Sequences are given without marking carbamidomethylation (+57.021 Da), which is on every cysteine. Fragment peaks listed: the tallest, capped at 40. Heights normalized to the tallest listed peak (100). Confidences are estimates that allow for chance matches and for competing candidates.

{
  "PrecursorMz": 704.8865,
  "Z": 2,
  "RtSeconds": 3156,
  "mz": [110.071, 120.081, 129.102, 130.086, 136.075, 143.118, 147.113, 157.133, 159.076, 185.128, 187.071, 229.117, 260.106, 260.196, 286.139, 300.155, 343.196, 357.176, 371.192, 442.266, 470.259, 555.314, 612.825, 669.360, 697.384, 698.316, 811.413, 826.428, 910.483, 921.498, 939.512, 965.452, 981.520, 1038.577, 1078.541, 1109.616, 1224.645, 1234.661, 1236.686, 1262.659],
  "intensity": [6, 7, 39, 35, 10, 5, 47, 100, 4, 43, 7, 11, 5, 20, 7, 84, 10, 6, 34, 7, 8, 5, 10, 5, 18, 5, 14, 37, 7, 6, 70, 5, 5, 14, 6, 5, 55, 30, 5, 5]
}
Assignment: ALDAVIESVTGALK + a sodium ion in place of a proton (+21.982 Da) (site open)
Match probability: 90%
Assignments:
ion	m/z
y1-H2O+	129.10
y1-NH3+	130.09
y1+	147.11
a2+	157.13
internal-TG	159.08
b2+	185.13
internal-DA	187.07
internal-LD	229.12
y2+	260.20
internal-DAV	286.14
b3+	300.16
a4+	343.20
b4+	371.19
a5+	442.27
b5+	470.26
y11++	555.31
y12++	612.83
y13++	669.36
y8+	826.43
y9-H2O+	921.50
y9+	939.51
y10+	1038.58
b11+	1078.54
y11+	1109.62
y12+	1224.65
a13+	1234.66
b13+	1262.66

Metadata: Digestion protease: trypsin. Acquisition details: instrument LTQ Orbitrap Velos, fragmentation HCD.